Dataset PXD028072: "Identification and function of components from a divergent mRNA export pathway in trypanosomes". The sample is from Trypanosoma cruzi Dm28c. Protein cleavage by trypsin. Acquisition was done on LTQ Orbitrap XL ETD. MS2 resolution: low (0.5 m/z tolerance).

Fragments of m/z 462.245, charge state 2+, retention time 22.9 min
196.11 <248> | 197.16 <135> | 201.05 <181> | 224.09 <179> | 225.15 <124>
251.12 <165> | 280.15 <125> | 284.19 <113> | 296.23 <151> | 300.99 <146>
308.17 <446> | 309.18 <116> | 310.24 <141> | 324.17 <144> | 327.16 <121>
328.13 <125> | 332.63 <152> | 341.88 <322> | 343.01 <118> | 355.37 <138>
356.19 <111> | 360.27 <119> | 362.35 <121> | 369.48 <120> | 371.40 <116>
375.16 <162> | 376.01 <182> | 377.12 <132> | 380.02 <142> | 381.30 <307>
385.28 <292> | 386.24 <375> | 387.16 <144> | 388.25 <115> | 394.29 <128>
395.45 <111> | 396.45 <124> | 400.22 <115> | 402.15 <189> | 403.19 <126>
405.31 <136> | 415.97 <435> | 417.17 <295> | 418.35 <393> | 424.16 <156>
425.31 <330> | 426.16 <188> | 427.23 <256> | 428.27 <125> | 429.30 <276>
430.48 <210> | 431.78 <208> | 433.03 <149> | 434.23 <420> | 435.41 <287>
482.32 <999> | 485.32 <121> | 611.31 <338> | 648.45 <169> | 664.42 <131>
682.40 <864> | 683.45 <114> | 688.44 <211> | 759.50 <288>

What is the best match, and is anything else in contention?
QLAETYAK (prob. 98%)

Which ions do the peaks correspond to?
b2-H2O (224.09), b3-NH3 (296.23), y6²⁺ (341.88), y3 (381.30), y4 (482.32), y5 (611.31), y6 (682.40), y6+i (683.45), b6-H2O (688.44), b7-H2O (759.50)

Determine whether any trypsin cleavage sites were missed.
It has none.

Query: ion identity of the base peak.
Ion: y4. m/z: 482.32. Corresponds to the last 4 residues (TYAK), charge 1+.

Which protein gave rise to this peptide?
phosphopyruvate hydratase (TCDM_04067, V5BRU1), residues 273 to 280.